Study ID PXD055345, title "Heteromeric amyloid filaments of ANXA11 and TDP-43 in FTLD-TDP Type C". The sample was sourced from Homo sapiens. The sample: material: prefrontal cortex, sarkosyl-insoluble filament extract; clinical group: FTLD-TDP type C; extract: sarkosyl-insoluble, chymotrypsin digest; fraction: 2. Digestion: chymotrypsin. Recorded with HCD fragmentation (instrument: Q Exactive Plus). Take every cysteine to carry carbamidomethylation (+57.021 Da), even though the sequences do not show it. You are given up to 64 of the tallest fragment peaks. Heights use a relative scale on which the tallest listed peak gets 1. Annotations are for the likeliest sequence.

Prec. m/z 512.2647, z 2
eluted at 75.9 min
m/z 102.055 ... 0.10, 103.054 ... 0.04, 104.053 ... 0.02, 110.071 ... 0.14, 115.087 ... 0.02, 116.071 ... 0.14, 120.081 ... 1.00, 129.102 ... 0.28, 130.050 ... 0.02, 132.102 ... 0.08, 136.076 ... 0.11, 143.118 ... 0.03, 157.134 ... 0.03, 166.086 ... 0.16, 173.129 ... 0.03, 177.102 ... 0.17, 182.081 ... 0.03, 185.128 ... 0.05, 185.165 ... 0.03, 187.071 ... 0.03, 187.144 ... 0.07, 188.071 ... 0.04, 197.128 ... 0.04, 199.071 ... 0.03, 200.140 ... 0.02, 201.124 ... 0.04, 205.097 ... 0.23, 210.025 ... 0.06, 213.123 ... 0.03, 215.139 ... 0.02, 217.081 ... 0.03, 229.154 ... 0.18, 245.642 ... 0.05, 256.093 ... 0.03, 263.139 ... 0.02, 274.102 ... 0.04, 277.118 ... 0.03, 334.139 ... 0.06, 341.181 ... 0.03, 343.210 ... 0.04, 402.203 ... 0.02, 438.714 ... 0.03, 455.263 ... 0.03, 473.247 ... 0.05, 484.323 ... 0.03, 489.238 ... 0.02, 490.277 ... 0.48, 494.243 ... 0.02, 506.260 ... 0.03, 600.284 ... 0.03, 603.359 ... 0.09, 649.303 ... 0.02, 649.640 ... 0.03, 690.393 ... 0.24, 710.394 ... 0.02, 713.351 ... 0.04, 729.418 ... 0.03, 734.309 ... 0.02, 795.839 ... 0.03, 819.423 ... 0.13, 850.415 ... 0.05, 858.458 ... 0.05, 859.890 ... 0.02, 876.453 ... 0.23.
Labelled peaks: 166.086 y1 +F, 490.277 y4 +PAR, 245.642 y4²⁺, 603.359 y5 +L, 690.393 y6 +S, 876.453 y8 +GE, 205.097 b2 +FG, 334.139 b3 +E, 473.247 y4-NH3, 177.102 a2, 173.129 internal SL-CO, 187.071 internal GE, 199.071 internal ES-H2O, 201.124 internal SL, 217.081 internal ES, 256.093 internal GES-H2O, 274.102 internal GES, 102.055 Imm-E, 120.081 Imm-F
Candidates:
1) FGESLPARF [0.99]
Chemical formula: C48H70N12O13; Explained intensity: 57%; Source protein: NAD-dependent protein deacetylase sirtuin-2 (SIRT2, Q8IXJ6); Residues: 235-243; Order taken from the database: P6-R8